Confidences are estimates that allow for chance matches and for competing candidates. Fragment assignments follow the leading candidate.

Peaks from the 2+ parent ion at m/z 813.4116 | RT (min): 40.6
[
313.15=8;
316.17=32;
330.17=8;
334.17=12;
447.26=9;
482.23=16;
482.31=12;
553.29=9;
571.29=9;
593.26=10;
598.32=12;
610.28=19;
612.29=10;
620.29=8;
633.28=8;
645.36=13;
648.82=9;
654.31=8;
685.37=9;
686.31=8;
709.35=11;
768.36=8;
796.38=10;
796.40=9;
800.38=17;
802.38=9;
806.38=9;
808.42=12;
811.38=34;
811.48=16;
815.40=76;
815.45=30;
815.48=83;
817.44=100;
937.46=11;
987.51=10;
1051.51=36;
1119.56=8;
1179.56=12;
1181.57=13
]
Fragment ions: 482.23 y4; 610.28 y5 +Q; 709.35 y6 +V; 808.42 y7 +V; 937.46 y8 +E; 1051.51 y9 +N; 1179.56 y10 +Q; 334.17 b3 +FSV; 447.26 b4 +L; 593.26 y5-NH3; 645.36 y6-CH4SO; 987.51 y9-CH4SO; 316.17 b3-H2O
First choice: FSVLQNEVVQSTM(ox)K (99%)
Mods: oxidation on M13
Formula: C70H116N18O24S
Theoretical neutral mass: 1624.8131 Da
Mass error: -2.7 ppm
Explained intensity: 27%
Cleavages seen: 8 of 13
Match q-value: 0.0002
Neutral mass: 1624.809 Da
Stretches of unproven order: F1-V3, S11-K14

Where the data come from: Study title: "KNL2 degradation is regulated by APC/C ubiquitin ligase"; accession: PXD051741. Biological source: Arabidopsis thaliana. The sample: extract: IgG bead affinity purification, in-gel tryptic digest. The enzyme used for digestion was trypsin. Instrument used: maXis.